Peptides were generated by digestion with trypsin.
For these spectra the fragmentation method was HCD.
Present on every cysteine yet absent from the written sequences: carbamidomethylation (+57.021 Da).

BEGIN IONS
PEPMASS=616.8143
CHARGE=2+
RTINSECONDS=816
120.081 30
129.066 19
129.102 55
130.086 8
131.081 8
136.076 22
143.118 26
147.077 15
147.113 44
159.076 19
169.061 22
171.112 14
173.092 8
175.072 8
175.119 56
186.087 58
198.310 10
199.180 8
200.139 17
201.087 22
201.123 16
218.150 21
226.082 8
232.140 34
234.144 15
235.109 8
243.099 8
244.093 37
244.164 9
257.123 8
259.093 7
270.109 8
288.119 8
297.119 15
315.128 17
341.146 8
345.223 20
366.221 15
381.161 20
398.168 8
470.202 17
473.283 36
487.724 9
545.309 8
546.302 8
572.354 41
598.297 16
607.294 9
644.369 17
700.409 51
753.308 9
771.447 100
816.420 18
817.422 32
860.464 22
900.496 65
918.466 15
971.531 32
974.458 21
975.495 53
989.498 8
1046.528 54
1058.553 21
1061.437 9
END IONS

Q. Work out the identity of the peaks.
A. 147.08 -> a2 | 175.07 -> b2 | 175.12 -> y1 | 232.14 -> y2 | 244.09 -> b3-H2O | 270.11 -> internal-SAE-H2O | 288.12 -> internal-SAE | 315.13 -> b4-H2O | 345.22 -> y3 | 473.28 -> y4 | 572.35 -> y5 | 700.41 -> y6 | 771.45 -> y7 | 900.50 -> y8 | 971.53 -> y9 | 1058.55 -> y10

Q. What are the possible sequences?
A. {"SSSAEAQVQIGR": "99%"}

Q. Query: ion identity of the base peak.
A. The peak at m/z 771.447 is the ion y7, which here means the last 7 residues (AQVQIGR), charge 1+.

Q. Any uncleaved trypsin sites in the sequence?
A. None.

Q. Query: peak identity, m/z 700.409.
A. The identity of the m/z 700.409 peak is y6: the last 6 residues (QVQIGR), charge 1+.

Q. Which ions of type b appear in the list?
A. b2.